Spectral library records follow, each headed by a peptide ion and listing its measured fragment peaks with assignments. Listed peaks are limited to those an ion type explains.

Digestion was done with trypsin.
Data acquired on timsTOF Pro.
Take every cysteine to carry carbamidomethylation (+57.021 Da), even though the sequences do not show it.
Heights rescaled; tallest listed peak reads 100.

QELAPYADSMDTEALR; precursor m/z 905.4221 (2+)
258.111	5	b2
261.122	2	internal PY
354.164	6	b3-NH3
371.194	14	b3
414.233	2	a4
424.218	8	b4-H2O
425.203	6	b4-NH3
442.229	16	b4
447.187	5	internal PYAD
522.258	2	b5-NH3
589.330	6	y5
704.364	3	y6
922.431	6	y8
1037.457	5	y9
1038.456	6	y9 M+1
1108.500	6	y10
1368.609	100	y12
1439.646	24	y13
1809.836	26	p
Reliability: 99%

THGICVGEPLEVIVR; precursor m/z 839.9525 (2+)
239.115	2	b2
296.137	2	b3
409.220	5	b4
486.340	1	y4
569.249	3	b5
640.323	1	a6
668.315	5	b6
725.333	1	b7
825.518	8	y7
854.384	5	b8
954.563	2	y8
1011.583	5	y9
1110.649	3	y10
1270.677	6	y11
1440.789	5	y13
1577.847	7	y14
1678.892	100	p
Reliability: 99%

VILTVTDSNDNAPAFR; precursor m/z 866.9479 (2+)
213.162	7	b2
326.247	13	b3
409.280	31	b4-H2O
427.292	14	b4
490.277	58	y4
508.349	27	b5-H2O
526.361	7	b5
604.276	6	y11(2+)
609.398	7	b6-H2O
627.408	5	b6
653.802	11	y12(2+)
675.353	18	y6
790.385	13	y7
904.434	20	y8
991.458	30	y9
1089.463	8	y10-NH3
1106.491	48	y10
1207.534	100	y11
1288.613	12	y12-H2O
1306.599	17	y12
1389.631	6	y13-H2O
1407.644	24	y13
1502.718	15	y14-H2O
1520.731	32	y14
Reliability: 99%